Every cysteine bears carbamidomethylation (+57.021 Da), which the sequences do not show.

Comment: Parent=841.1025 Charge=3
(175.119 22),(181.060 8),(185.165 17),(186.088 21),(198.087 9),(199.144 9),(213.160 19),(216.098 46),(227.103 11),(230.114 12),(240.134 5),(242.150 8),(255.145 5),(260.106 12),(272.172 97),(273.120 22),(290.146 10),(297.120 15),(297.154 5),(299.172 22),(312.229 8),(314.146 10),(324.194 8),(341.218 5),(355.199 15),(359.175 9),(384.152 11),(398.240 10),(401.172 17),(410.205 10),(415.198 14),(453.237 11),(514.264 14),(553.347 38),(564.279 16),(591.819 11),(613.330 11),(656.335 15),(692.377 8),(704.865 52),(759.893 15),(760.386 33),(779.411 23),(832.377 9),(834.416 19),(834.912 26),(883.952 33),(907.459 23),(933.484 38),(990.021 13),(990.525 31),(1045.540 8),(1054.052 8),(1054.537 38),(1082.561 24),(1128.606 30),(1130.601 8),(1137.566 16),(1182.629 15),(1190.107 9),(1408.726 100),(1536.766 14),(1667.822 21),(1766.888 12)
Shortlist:
* [+43.0058]-VSQGQLVVMQPEKFQSKYEPR | very strong
Modified residues: carbamylation on the N-terminus; Formula: C111H177N31O34S; Calculated mass: 2520.2795 Da; Precursor error: +2.4 ppm; Matched intensity: 79%; Backbone bonds with an ion: 18 of 20; Protein: Protein disulfide-isomerase A4 (PDIA4, P13667); Position in protein: 350-370; Organism: Homo sapiens; Neutral mass: 2520.286 Da; Residues whose order the peaks leave open: P11-E12, Y18-E19
Peak labels:
- y1, 175.119
- y2, 272.172
- y4, 564.279
- y5, 692.377
- y6, 779.411
- y7, 907.459
- y8, 1054.537
- y9, 1182.629
- y9++, 591.819
- y11, 1408.726
- y11++, 704.865
- y12, 1536.766
- y13, 1667.822
- y13++, 834.416
- y14, 1766.888
- y14++, 883.952
- y15++, 933.484
- y16++, 990.021
- y17++, 1054.052
- y18++, 1082.561
- y20++, 1190.107
- b2, 230.114
- b4, 415.198
- b6, 656.335
- y2-NH3, 255.145
- y12-H2O++, 759.893
- y12-NH3++, 760.386
- y17-NH3++, 1045.540
- int LV-CO, 185.165
- int QG, 186.088
- int SQ-H2O, 198.087
- int VV, 199.144
- int LV, 213.160
- int SQ, 216.098
- int PE, 227.103
- int QL, 242.150
- int MQ, 260.106
- int SQG, 273.120
- int GQL, 299.172
- int LVV, 312.229
- int QGQ, 314.146
- int QLV, 341.218
- int PEK, 355.199
- int VMQ, 359.175
- int GQLV, 398.240
- y13++ M+1, 834.912

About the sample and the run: Organism: Homo sapiens. Digestion was done with trypsin. Fragmentation | HCD.